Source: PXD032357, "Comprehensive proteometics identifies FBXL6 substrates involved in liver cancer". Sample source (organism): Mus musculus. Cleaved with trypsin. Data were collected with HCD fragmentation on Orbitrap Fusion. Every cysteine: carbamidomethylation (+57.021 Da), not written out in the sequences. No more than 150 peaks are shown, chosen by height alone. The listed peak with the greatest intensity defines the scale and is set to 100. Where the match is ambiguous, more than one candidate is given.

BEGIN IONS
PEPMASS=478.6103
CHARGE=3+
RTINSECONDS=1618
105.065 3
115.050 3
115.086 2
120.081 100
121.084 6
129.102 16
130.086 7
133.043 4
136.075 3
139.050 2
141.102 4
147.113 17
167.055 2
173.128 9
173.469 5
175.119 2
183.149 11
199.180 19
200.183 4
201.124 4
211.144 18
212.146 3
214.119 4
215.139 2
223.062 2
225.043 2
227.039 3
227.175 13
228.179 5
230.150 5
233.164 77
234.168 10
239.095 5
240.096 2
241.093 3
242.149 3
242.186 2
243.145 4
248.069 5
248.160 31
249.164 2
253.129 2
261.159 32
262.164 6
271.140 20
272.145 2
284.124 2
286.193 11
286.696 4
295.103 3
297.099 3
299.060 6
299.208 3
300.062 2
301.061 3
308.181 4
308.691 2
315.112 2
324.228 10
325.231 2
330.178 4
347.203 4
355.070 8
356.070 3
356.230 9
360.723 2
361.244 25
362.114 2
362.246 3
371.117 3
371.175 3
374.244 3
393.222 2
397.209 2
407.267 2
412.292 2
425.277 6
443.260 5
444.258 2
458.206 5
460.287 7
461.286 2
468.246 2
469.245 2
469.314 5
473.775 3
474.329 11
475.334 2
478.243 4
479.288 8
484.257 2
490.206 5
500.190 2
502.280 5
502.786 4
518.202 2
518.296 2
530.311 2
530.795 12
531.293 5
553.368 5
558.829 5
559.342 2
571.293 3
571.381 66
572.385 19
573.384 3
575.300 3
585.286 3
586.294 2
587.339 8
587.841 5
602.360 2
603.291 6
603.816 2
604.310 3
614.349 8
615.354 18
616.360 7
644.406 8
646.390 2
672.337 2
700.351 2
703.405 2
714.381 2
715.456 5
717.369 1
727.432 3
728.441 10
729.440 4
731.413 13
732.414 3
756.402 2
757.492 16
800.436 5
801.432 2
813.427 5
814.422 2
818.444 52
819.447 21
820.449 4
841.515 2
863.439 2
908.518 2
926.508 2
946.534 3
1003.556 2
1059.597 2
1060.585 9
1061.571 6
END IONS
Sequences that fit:
1. FLLK[+114.0429]SCPLLTK (very strong)
Chemical formula: C66H112N16O17S | Bond coverage: 9 of 10 | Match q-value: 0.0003 | Protein match: Monoacylglycerol lipase ABHD2 (Abhd2, Q9QXM0) | Protein's organism: Mus musculus | Residues whose order the peaks leave open: F1-L2
Annotation: 120.081 [imm. F] | 233.164 [a2] | 571.381 [y5] | 818.444 [y7] | 261.159 [b2] | 248.160 [y2] | 361.244 [y3] | 819.447 [y7+i] | 572.385 [y5+i] | 199.180 [internal LL-CO] | 211.144 [internal PL] | 147.113 [y1] | 129.102 [y1-H2O] | 227.175 [internal LL] | 731.413 [y6] | 530.795 [y8²⁺] | 183.149 [internal PL-CO] | 474.329 [y4] | 286.193 [y5²⁺] | 324.228 [internal PLL] | 234.168 [a2+i] | 356.230 [b3-H2O] | 1060.585 [y8] | 587.339 [y9²⁺] | 130.086 [y1-NH3] | 425.277 [internal PLLT] | 121.084 [imm. F+i] | 262.164 [b2+i] | 603.291 [internal LK[+114.0429]SC] | 248.069 [internal SC] | 490.206 [internal K[+114.0429]SC] | 458.206 [internal SCPL] | 443.260 [internal LK[+114.0429]S] | 230.150 [y2-H2O] | 553.368 [y5-H2O] | 587.841 [y9²⁺+i] | 228.179 [internal LL+i] | 469.314 [internal LLK[+114.0429]] | 800.436 [y7-H2O] | 531.293 [y8²⁺+i] | 133.043 [imm. C(cam)] | 820.449 [y7+2i] | 200.183 [internal LL-CO+i] | 286.696 [y5²⁺+i] | 330.178 [internal K[+114.0429]S] | 732.414 [y6+i] | 371.175 [internal CPL] | 374.244 [b3] | 573.384 [y5+2i] | 212.146 [internal PL+i] | 362.246 [y3+i] | 249.164 [y2+i] | 215.139 [internal LT] | 714.381 [y6-NH3] | 863.439 [b6] | 475.334 [y4+i] | 325.231 [internal PLL+i] | 484.257 [internal CPLL] | 801.432 [y7-H2O+i] | 308.691 [b4²⁺]